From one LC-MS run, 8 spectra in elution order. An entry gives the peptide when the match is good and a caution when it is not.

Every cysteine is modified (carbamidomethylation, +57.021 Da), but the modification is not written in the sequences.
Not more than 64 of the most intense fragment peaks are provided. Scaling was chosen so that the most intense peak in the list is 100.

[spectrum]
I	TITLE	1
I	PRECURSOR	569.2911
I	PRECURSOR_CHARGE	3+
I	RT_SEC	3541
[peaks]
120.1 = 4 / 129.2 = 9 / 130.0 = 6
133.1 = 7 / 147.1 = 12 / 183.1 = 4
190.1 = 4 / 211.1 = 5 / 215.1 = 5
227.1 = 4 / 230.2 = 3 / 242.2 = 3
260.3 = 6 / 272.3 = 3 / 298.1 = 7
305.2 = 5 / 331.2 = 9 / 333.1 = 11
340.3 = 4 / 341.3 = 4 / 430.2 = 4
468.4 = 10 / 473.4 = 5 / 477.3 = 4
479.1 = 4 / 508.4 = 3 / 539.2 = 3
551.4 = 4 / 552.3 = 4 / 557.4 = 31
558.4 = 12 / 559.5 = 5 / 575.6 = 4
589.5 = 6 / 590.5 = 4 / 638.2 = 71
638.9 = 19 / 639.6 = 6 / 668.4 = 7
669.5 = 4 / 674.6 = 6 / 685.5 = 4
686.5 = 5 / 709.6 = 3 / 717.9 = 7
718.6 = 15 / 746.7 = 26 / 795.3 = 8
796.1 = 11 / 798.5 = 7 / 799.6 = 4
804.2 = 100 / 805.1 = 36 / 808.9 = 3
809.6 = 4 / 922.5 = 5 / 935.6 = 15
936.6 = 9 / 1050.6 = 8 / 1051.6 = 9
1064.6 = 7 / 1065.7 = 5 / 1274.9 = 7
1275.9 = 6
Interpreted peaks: 129.2 -> y1-H2O, 147.1 -> y1, 215.1 -> b2, 260.3 -> y2, 272.3 -> b3, 331.2 -> y3, 468.4 -> y8^2, 557.4 -> y5, 558.4 -> y5 isotope, 589.5 -> y10^2, 638.2 -> y11^2, 668.4 -> y6-NH3, 685.5 -> y6, 717.9 -> y12^2, 746.7 -> y13^2, 795.3 -> y14-H2O^2 or y14-NH3^2, 798.5 -> y7, 799.6 -> y7 isotope, 804.2 -> y14^2, 935.6 -> y8, 936.6 -> y8 isotope, 1064.6 -> y9, 1065.7 -> y9 isotope
Likeliest peptide: VN[Deamidated]GCPLEHLQPEALK (high)
Mass error: +0.6 ppm

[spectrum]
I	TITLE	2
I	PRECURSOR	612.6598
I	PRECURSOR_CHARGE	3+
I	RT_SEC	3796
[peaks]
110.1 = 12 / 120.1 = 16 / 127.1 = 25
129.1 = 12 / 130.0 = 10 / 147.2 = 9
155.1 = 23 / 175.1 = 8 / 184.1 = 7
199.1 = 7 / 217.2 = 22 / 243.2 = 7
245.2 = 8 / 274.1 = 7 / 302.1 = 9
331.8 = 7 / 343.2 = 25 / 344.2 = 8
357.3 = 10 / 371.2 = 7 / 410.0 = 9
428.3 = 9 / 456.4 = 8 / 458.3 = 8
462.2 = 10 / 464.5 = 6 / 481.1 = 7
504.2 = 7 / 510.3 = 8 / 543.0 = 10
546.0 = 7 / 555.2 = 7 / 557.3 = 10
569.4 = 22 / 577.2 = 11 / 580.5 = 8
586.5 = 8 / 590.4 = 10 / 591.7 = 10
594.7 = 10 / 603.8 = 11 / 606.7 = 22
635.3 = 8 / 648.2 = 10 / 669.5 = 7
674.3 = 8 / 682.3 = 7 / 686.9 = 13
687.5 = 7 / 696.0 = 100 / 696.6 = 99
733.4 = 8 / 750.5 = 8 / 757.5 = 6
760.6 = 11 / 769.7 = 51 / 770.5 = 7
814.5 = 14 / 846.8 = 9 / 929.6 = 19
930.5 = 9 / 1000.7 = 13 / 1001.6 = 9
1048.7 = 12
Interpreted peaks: 110.1 -> imm(H), 120.1 -> imm(F), 127.1 -> b2-H2O, 129.1 -> y1-H2O, 147.2 -> y1, 184.1 -> b3-H2O, 343.2 -> y3, 428.3 -> b5-H2O, 456.4 -> y4, 557.3 -> y5, 569.4 -> y11^2, 606.7 -> p-H2O^3, 686.9 -> y14-H2O^2, 696.0 -> y14^2, 757.5 -> y7, 760.6 -> y15-H2O^2, 769.7 -> y15^2, 814.5 -> y8, 846.8 -> y17^2, 929.6 -> y9, 930.5 -> y9 isotope, 1000.7 -> y10, 1001.6 -> y10 isotope
Likeliest peptide: GSGPFPGVHAN[Deamidated]GVTTLPVK (high)
Mass error: -0.1 ppm

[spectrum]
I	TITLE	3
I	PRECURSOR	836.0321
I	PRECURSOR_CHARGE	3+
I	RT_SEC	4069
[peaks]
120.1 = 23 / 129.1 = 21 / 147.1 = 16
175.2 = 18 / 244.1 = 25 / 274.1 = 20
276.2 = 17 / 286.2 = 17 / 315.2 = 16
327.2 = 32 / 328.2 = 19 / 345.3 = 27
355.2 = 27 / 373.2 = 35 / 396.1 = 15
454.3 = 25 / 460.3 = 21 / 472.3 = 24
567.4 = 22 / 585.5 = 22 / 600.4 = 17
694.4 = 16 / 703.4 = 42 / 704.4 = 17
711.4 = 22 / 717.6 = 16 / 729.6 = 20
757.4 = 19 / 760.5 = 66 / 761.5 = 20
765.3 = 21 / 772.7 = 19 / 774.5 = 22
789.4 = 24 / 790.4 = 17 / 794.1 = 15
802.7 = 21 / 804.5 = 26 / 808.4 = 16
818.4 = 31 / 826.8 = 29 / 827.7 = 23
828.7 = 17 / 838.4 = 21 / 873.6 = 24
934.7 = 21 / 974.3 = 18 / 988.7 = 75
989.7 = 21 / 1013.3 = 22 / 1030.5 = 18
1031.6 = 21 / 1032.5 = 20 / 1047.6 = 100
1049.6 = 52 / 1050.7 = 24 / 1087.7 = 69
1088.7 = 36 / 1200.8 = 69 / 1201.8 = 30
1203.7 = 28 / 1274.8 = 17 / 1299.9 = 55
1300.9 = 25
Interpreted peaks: 129.1 -> y1-H2O, 147.1 -> y1, 276.2 -> y2, 460.3 -> y4, 703.4 -> y6, 704.4 -> y6 isotope, 729.6 -> b13^2, 757.4 -> y7-NH3, 774.5 -> y7, 789.4 -> b7, 794.1 -> y14-H2O^2, 934.7 -> y8, 1030.5 -> b9, 1031.6 -> y9-H2O, 1049.6 -> y9, 1050.7 -> y9 isotope
Likeliest peptide: NADM[Oxidation]PEDLQQDAIDCAN[Deamidated]QALEK (low) or NADM[Oxidation]PEDLQQDAIDCANQ[Deamidated]ALEK (very low)
Same sequence; the site is what is uncertain.

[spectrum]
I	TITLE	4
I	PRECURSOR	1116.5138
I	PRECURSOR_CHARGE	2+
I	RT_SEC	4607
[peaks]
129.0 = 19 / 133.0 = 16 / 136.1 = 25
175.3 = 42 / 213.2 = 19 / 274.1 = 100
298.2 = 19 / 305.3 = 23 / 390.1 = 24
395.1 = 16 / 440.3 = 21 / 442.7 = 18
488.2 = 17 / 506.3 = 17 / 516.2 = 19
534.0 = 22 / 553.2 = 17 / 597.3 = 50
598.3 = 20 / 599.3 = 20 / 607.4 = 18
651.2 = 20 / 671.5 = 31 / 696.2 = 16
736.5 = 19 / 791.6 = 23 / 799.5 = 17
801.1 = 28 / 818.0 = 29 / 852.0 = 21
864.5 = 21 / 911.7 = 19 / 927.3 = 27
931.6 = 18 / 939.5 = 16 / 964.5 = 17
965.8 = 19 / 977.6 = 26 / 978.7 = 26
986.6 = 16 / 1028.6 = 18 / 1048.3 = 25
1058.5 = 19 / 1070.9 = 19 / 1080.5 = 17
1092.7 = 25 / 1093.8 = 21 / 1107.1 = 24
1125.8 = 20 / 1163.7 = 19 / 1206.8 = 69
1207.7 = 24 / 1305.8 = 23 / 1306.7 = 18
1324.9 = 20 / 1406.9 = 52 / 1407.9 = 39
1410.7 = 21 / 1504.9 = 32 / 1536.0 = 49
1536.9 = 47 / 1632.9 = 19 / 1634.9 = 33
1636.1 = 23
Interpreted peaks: 136.1 -> imm(Y), 175.3 -> y1, 274.1 -> y2, 305.3 -> b3, 440.3 -> a4, 597.3 -> b5, 598.3 -> b5 isotope, 607.4 -> y5, 696.2 -> b6, 736.5 -> y6, 864.5 -> y7, 977.6 -> y8, 1092.7 -> y9, 1093.8 -> y9 isotope, 1207.7 -> y10, 1536.9 -> y13
Likeliest peptide: SGCYEVETVN[Deamidated]DLKEFADVR (low) or SGCYEVETVNDLKEFADVR as its M+1 isotope (very low)
Either deamidation, or the instrument picked a heavier isotope.

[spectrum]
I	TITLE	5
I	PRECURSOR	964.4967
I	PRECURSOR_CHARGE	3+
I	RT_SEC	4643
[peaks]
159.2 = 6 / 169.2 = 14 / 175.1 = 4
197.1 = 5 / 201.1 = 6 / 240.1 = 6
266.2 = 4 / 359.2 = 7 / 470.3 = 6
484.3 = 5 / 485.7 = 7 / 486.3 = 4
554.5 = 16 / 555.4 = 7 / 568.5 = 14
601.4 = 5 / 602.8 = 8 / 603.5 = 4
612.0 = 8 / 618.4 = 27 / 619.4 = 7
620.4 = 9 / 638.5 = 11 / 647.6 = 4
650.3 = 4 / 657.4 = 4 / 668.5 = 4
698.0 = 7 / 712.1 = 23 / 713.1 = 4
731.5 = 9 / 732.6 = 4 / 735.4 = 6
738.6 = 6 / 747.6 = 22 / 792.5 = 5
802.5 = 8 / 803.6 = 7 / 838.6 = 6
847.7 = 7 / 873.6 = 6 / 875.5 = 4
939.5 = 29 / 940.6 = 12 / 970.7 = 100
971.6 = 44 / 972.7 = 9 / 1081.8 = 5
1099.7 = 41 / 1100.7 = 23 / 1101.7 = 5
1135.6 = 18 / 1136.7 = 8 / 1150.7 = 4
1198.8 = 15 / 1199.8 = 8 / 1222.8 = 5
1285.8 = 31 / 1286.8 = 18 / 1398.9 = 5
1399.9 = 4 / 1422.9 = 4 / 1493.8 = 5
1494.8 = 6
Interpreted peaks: 175.1 -> y1, 266.2 -> b3-H2O, 470.3 -> b9^2, 568.5 -> b11^2, 601.4 -> y5-NH3, 603.5 -> b6-NH3, 612.0 -> b12^2, 618.4 -> y5, 619.4 -> y5 isotope, 620.4 -> b6, 638.5 -> b13-H2O^2, 647.6 -> b13^2, 712.1 -> b14^2, 731.5 -> y6, 732.6 -> y6 isotope, 735.4 -> b7, 747.6 -> b15^2, 792.5 -> b8, 802.5 -> y7, 838.6 -> b17-H2O^2, 873.6 -> y8, 939.5 -> b9, 940.6 -> b9 isotope, 970.7 -> y9, 971.6 -> y9 isotope, 1099.7 -> y10, 1100.7 -> y10 isotope, 1135.6 -> b11, 1198.8 -> y11, 1199.8 -> y11 isotope, 1222.8 -> b12, 1285.8 -> y12, 1286.8 -> y12 isotope, 1398.9 -> y13, 1399.9 -> y13 isotope, 1422.9 -> b14, 1493.8 -> b15, 1494.8 -> b15 isotope
Likeliest peptide: LVAHAQN[Deamidated]GM[Oxidation]PVSAEAISVEPAALPQFAR (high)
Mass error: +1.2 ppm

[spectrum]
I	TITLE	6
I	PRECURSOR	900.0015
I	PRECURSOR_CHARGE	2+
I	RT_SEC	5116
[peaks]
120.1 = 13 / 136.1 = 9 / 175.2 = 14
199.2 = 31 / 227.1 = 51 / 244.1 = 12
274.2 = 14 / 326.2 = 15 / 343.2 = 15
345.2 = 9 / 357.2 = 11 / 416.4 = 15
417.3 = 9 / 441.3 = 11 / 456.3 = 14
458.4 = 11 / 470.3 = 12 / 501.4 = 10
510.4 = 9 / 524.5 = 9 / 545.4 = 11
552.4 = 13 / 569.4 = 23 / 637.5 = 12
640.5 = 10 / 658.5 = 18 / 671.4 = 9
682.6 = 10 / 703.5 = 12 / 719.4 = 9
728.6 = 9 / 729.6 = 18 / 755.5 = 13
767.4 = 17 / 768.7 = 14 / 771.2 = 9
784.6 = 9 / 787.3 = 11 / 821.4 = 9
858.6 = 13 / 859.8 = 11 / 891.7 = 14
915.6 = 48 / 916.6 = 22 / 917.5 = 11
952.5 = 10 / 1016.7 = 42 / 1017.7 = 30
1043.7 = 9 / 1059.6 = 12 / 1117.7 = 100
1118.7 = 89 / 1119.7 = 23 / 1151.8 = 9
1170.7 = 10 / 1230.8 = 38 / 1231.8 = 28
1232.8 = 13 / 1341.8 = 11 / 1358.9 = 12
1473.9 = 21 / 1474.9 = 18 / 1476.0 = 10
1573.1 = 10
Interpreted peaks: 175.2 -> y1, 199.2 -> a2, 227.1 -> b2, 274.2 -> y2, 326.2 -> b3, 345.2 -> y3, 416.4 -> y4, 441.3 -> b4, 458.4 -> y9^2, 545.4 -> y5, 552.4 -> b5-NH3, 569.4 -> b5, 640.5 -> y6-H2O, 658.5 -> y6, 682.6 -> b6, 729.6 -> y7, 755.5 -> a7, 787.3 -> y15^2, 858.6 -> y8, 915.6 -> y9, 916.6 -> y9 isotope, 1016.7 -> y10, 1017.7 -> y10 isotope, 1117.7 -> y11, 1118.7 -> y11 isotope, 1230.8 -> y12, 1231.8 -> y12 isotope, 1341.8 -> y13-NH3, 1358.9 -> y13, 1473.9 -> y14, 1474.9 -> y14 isotope
Likeliest peptide: LLVN[Deamidated]QITTGEALEAAVR (high)
Mass error: +2.7 ppm

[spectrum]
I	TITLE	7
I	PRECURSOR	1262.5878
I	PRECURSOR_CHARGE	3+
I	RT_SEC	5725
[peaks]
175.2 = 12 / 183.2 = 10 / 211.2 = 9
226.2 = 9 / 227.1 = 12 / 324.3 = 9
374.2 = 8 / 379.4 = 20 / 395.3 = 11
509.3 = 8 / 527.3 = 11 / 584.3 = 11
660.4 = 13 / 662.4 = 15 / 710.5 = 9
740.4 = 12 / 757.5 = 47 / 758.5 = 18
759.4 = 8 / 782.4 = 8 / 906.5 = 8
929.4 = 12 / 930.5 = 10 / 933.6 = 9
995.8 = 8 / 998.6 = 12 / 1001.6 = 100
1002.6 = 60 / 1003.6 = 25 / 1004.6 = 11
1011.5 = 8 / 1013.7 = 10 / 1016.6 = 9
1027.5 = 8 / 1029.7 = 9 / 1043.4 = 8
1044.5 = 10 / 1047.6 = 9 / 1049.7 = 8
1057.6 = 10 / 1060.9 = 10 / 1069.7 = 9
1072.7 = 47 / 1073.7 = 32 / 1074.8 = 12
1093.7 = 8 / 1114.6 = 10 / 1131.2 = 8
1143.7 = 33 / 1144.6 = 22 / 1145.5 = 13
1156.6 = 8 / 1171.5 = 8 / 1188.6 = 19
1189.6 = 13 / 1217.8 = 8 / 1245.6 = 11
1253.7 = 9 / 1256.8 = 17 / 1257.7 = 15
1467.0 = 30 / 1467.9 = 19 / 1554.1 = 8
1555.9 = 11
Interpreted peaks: 175.2 -> y1, 379.4 -> y7^2, 509.3 -> b6-H2O, 527.3 -> b6, 660.4 -> y6, 740.4 -> y7-NH3, 757.5 -> y7, 758.5 -> y7 isotope, 782.4 -> b9, 929.4 -> b10, 998.6 -> b11-H2O or y19-H2O^2, 1001.6 -> y9, 1002.6 -> y9 isotope, 1016.6 -> b11, 1072.7 -> y10, 1143.7 -> y11, 1144.6 -> y11 isotope, 1188.6 -> b13, 1189.6 -> b13 isotope, 1467.0 -> y14, 1467.9 -> y14 isotope, 1554.1 -> y15
Likeliest peptide: AGGPDEPTGFSGDPQ[Deamidated]AATDPEFSSPILAAPFPPTSAER (low)

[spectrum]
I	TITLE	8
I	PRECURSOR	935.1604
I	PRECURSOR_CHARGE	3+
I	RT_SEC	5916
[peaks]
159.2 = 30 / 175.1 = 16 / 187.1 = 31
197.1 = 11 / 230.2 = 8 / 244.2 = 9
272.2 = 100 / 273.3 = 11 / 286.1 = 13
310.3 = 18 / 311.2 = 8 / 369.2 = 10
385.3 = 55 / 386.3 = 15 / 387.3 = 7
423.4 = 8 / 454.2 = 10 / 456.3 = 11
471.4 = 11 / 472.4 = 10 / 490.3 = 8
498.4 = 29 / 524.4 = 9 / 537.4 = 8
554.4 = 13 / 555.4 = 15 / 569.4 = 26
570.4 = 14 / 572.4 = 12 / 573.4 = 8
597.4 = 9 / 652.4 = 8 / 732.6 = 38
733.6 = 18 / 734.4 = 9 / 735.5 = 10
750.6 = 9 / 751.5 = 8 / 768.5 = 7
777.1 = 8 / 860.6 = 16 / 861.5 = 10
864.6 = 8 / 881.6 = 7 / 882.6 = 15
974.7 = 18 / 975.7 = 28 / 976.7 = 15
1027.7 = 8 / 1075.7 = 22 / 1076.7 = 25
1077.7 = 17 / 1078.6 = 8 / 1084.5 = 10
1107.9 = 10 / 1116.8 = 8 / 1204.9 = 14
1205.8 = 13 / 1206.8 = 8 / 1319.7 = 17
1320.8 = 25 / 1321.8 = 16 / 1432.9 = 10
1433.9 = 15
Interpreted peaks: 159.2 -> a2, 175.1 -> y1, 187.1 -> b2, 272.2 -> y2, 286.1 -> b3, 385.3 -> y3, 386.3 -> y3 isotope, 454.2 -> b5-NH3, 471.4 -> b5, 498.4 -> y4, 554.4 -> b6-H2O, 555.4 -> b6-NH3, 569.4 -> y5, 572.4 -> b6, 652.4 -> b7-NH3, 732.6 -> y6, 733.6 -> y6 isotope, 768.5 -> b8, 860.6 -> y7, 861.5 -> y7 isotope, 864.6 -> b16^2 or b9-NH3, 881.6 -> b9, 974.7 -> y8, 1075.7 -> y9, 1319.7 -> y11, 1432.9 -> y12
Likeliest peptide: SVVNATPVILTQM[Oxidation]LDETNQYALLPR as its M+1 isotope (low) or SVVNATPVILTQM[Oxidation]LDETN[Deamidated]QYALLPR (very low) or SVVNATPVILTQ[Deamidated]M[Oxidation]LDETNQYALLPR (very low)

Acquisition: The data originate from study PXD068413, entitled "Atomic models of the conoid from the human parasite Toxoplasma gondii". Species sampled: Toxoplasma gondii. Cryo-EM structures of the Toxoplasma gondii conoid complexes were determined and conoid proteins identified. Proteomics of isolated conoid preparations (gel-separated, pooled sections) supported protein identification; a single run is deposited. Proteolysis: trypsin. Run on Orbitrap Eclipse. Expect fragment mass errors of up to 0.5 m/z.